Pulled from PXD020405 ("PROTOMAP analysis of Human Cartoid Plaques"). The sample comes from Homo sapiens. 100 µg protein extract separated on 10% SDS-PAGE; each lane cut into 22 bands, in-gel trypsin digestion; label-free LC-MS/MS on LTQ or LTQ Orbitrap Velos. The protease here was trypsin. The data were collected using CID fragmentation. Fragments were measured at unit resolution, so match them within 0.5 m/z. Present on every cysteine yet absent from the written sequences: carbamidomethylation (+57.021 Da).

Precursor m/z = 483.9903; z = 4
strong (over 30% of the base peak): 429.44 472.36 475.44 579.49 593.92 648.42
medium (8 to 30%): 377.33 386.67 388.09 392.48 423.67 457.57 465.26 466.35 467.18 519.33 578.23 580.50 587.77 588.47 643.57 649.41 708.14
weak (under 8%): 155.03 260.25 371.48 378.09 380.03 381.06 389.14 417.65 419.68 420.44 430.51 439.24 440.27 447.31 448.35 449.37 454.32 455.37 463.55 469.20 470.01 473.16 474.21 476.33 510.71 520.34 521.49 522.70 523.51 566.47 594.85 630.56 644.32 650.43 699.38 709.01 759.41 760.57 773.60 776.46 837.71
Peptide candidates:
#1 TDEERQEIRQQIEMK (fair)
Measured neutral mass: 1931.932 Da
Explained peaks:
392.48  y9+++
429.44  b10+++
472.36  b11+++
475.44  b4
476.33  b4 iso1
579.49  b9++
587.77  y9++
648.42  y5
649.41  y5 iso1
776.46  y6